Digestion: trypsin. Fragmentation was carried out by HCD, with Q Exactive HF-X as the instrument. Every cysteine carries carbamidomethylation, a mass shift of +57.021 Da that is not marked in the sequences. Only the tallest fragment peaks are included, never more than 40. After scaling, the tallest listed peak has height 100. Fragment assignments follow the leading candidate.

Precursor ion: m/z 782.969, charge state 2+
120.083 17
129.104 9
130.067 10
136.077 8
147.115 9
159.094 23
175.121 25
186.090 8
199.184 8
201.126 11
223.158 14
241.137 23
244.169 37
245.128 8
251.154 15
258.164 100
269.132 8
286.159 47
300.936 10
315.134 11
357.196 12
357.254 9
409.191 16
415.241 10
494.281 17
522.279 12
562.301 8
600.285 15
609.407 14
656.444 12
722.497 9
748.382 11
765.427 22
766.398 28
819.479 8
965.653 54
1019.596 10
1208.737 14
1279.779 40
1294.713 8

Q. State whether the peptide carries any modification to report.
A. No modification to report.

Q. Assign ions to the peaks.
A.
mz,ion
147.115,y1 +K
244.169,y2 +P
357.254,y3 +L
656.444,y6 +SVI
965.653,y9 +PLV
1208.737,y11 +NE
1279.779,y12 +A
286.159,b2 +WV
357.196,b3 +A
600.285,b5 +NE
129.104,y1-H2O
258.164,a2
186.090,internal-AN
315.134,internal-ANE
609.407,internal-PLVSVI
159.094,imm. W

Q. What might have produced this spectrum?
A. WVANEPLVSVILPK
Confidence in the match: 99%

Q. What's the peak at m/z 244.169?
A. m/z 244.169 is assigned as y2, that is, the last 2 residues (PK), charge 1+.

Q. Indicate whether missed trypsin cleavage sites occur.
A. No, none.

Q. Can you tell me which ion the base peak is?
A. It is a2 at m/z 258.164: the first 2 residues (WV), charge 1+, minus CO.